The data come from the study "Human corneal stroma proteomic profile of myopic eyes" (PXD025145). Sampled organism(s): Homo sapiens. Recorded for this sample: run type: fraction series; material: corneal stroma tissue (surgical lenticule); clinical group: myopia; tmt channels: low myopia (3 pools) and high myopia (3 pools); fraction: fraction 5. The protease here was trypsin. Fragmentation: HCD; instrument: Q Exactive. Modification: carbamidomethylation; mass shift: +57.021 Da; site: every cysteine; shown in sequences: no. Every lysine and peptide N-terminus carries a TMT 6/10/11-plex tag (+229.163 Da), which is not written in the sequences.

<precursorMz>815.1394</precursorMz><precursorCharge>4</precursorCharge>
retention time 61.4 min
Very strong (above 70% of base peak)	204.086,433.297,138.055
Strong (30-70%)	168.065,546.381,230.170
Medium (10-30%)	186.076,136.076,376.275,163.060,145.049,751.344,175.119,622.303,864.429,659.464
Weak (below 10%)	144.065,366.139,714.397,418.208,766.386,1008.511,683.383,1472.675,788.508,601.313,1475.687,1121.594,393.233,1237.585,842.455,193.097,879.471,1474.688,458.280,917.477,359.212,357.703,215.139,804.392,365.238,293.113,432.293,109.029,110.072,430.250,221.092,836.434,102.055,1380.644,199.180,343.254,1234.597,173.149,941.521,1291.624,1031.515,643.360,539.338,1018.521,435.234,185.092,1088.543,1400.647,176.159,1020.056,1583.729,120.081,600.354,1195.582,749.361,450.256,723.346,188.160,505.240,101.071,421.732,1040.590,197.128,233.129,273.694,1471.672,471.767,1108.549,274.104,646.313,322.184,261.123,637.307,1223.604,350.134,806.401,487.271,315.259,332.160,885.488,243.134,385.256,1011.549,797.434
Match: EAGN[Glycan:HexNAc2Hex5]ITTDGYEILGK with an M+2 precursor
Posterior probability: 90%
Alternative assignments: n/a
Mods: an N-glycan of composition HexNAc2Hex5 on N4
Molecular formula: C130[13C]8H225N21[15N]2O65
Intensity explained: 69%
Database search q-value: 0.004
From protein: Collagen alpha-1(XII) chain (COL12A1, Q99715)
Location: 2676-2690
Taxon: Homo sapiens
Fragment ions: 102.055 imm(E); 136.076 imm(Y); 138.055 oxonium HexNAc fragment; 144.065 oxonium HexNAc fragment; 168.065 oxonium HexNAc-2H2O; 186.076 oxonium HexNAc-H2O; 193.097 internal GY-CO; 197.128 internal IT-H2O; 204.086 oxonium HexNAc; 215.139 internal IT; 221.092 internal GY; 230.170 whole tag; 243.134 internal EI; 273.694 y3^2; 274.104 internal TDG; 293.113 internal YE; 350.134 internal GYE; 359.212 b1; 366.139 oxonium HexHexNAc; 376.275 y1; 430.250 b2; 433.297 y2; 487.271 b3; 546.381 y3; 601.313 b4; 659.464 y4; 714.397 b5; 788.508 y5; 797.434 b6-H2O; 1020.056 Y0^2; 1031.515 b8; 1088.543 b9; 1121.594 Y1^2; 1380.644 b11